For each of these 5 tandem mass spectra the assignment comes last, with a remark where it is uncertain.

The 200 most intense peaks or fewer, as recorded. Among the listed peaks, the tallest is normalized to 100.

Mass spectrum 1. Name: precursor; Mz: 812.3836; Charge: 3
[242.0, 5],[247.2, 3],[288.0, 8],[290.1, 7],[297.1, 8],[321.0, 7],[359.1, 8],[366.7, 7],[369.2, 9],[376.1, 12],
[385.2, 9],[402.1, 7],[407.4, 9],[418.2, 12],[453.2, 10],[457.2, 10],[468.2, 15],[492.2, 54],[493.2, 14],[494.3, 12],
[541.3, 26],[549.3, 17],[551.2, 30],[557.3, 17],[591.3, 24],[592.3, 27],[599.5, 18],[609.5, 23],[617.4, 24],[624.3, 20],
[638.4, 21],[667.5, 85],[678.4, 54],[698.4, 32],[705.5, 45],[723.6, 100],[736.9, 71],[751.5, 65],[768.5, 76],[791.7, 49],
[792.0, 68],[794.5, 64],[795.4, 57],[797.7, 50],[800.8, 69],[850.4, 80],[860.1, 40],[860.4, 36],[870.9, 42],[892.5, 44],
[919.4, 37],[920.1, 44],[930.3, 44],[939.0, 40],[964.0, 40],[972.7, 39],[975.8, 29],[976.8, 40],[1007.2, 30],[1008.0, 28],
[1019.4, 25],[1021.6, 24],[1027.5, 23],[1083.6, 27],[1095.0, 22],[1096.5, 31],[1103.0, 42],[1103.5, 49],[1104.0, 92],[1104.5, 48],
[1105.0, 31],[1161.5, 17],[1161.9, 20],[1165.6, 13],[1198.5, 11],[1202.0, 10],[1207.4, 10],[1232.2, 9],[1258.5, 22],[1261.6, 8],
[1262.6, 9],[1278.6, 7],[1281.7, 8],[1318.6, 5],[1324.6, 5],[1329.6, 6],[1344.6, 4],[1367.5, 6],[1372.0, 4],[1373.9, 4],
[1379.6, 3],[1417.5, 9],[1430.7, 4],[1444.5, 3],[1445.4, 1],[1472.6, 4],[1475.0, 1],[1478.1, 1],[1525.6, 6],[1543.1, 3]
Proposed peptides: not identified

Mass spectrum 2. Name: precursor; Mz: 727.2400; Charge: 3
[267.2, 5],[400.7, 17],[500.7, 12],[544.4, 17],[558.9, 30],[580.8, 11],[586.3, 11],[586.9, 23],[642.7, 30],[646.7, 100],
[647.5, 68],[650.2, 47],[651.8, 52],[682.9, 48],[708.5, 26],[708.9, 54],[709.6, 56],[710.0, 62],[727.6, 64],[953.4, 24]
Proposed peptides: unknown

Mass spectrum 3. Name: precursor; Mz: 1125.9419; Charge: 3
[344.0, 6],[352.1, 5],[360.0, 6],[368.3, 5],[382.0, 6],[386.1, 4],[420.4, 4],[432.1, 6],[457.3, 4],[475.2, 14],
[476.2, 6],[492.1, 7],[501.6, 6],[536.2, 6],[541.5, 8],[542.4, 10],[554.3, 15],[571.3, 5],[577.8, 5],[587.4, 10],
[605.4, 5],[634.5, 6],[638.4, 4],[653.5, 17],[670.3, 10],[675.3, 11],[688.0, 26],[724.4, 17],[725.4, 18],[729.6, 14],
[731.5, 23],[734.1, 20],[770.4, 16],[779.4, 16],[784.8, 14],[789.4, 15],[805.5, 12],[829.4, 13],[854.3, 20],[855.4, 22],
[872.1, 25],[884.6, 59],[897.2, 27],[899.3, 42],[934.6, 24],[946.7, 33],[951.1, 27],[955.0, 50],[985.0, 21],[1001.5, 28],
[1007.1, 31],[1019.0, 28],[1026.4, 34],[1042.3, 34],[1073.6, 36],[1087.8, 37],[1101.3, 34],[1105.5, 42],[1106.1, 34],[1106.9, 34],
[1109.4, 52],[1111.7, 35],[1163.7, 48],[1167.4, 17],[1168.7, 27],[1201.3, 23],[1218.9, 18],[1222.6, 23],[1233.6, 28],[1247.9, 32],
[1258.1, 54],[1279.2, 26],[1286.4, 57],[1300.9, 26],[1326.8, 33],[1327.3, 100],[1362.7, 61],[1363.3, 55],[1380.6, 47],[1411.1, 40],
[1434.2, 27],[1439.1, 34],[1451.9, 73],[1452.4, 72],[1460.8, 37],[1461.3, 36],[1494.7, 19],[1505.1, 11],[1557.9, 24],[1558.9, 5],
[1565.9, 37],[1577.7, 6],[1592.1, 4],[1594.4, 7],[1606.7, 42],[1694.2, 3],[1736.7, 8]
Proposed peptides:
1. DLDLPVAPFIALDAGTPLPPVTDDFPFPALLK (confidence 90%)
Marked peaks: b4 at 457.3, b5-H2O at 536.2, y5 at 541.5, b5 at 554.3, b6 at 653.5, y6-H2O at 670.3, b7 at 724.4, b16(2+) at 805.5, b17(2+) at 854.3, y17(2+) at 934.6, b24(2+) at 1222.6, y25(2+) at 1326.8, y12 at 1362.7, b13 at 1380.6, b14 at 1451.9

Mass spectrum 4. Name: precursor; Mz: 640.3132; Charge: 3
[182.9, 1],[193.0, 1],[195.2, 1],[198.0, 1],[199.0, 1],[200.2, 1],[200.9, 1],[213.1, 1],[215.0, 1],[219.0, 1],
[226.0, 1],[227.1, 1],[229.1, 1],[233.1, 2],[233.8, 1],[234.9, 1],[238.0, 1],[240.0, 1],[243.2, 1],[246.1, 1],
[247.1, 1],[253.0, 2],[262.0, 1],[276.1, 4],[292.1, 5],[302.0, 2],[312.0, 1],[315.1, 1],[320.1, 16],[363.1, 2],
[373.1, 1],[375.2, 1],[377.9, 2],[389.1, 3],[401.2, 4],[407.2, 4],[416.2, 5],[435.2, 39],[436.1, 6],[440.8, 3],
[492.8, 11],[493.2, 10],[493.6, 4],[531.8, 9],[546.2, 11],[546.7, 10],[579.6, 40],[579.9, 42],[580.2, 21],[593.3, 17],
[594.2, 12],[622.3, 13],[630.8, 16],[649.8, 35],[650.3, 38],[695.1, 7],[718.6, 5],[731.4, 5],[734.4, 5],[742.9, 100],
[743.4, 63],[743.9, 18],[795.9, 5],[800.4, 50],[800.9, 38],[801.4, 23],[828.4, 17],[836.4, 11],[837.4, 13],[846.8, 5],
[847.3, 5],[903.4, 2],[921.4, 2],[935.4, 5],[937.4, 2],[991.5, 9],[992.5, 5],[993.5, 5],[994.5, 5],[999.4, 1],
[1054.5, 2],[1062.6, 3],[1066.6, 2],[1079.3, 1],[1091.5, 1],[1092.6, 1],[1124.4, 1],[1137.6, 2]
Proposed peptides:
1. (pyro)-QAHDWSQVRPEWGLAR (confidence 95%)
Marked peaks: a3 at 292.1, b3 at 320.1, a4 at 407.2, y4 at 416.2, b4 at 435.2, b4 13C at 436.1, y8(2+) at 492.8, b9(2+) at 546.2, y14(3+) at 579.9, a5 at 593.3, y11(2+) at 649.8, y6 at 731.4, y12(2+) at 742.9, y13(2+) at 800.4, y7 at 828.4, b7 at 836.4, b14(2+) at 837.4, b8 at 935.4

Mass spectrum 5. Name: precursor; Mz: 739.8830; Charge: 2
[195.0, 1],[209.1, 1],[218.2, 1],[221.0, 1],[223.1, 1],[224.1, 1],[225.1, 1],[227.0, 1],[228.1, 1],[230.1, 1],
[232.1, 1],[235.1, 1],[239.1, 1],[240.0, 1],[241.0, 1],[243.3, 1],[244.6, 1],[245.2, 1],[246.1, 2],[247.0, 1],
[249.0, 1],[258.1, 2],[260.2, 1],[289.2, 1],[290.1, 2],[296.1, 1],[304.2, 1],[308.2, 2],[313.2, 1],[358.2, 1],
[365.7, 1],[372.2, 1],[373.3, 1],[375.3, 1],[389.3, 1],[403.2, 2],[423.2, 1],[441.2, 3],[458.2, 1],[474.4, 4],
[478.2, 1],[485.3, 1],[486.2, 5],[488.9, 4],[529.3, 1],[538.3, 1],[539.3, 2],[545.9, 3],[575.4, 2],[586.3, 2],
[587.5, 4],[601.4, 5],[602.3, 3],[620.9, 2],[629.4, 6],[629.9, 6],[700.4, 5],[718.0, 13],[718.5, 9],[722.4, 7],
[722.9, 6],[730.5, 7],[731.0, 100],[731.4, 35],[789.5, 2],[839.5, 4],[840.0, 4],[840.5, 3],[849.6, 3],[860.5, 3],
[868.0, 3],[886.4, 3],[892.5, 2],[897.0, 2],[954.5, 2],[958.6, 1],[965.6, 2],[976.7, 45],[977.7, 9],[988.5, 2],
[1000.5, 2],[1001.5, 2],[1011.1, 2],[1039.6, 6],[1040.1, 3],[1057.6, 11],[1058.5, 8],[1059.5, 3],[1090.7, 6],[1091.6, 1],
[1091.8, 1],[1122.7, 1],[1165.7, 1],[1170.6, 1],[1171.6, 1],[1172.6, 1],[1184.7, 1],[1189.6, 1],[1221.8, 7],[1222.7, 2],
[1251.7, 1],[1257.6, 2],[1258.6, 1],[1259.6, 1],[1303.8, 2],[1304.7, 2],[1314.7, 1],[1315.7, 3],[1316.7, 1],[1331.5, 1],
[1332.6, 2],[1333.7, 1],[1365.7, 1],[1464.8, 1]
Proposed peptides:
1. QEMNPEYLTLLK (confidence 85%)
2. anything else (confidence 15%)
Marked peaks: y4 at 474.4, b4-NH3 at 486.2, y8(2+) at 488.9, y9(2+) at 545.9, y5 at 587.5, precursor-H2O(2+) at 731.0, y8 at 976.7, y8 13C at 977.7, y9 at 1090.7, y9 13C at 1091.6, y10 at 1221.8, y10 13C at 1222.7, b11-NH3 at 1315.7, b11-NH3 13C at 1316.7

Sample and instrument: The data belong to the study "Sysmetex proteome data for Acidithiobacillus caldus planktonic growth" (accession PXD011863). organism=Acidithiobacillus caldus. Digestion: trypsin. Mass spectrometer used: LTQ Orbitrap Elite. The fragment scans are low resolution (about ±0.5 m/z).